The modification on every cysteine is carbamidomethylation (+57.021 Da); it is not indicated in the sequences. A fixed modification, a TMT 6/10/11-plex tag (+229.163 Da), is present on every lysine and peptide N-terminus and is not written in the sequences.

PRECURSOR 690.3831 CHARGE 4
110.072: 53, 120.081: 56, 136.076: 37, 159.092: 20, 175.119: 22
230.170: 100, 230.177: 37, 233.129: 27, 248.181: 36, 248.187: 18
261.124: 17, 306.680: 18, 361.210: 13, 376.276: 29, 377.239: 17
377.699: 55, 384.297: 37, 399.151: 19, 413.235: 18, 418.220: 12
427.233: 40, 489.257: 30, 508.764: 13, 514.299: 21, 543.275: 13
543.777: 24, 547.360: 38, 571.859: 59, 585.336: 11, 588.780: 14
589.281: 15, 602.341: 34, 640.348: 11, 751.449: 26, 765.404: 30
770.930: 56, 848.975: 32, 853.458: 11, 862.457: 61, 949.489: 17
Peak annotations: [(230.17, "intact tag"), (862.46, "y7"), (571.86, "b6^2+"), (770.93, "b10^2+"), (120.08, "imm F"), (110.07, "imm H"), (136.08, "imm Y"), (602.34, "y5"), (848.98, "b12^2+"), (765.40, "y6"), (489.26, "y4"), (233.13, "int PY-CO"), (175.12, "y1"), (514.30, "b2"), (159.09, "imm W"), (399.15, "int PEGD"), (261.12, "int PY"), (949.49, "y8"), (377.24, "b1"), (418.22, "y3"), (585.34, "b3")]
Ranked matches: {"FHASLKPEGDVGLSPYLAGWR": "almost certain"}
Mods: only the fixed ones; Molecular formula: C123[13C]8H198N30[15N]2O33; Error: +0.9 ppm; Species: Homo sapiens; Precursor neutral mass: 2757.503 Da

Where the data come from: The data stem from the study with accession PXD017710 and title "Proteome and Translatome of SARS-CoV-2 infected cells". Organism: Homo sapiens. Conditions of this sample: run type: fraction series; material: cells; fraction: 8. Enzymatic digestion was performed using trypsin. Fragment spectra were generated by HCD and measured on Q Exactive HF.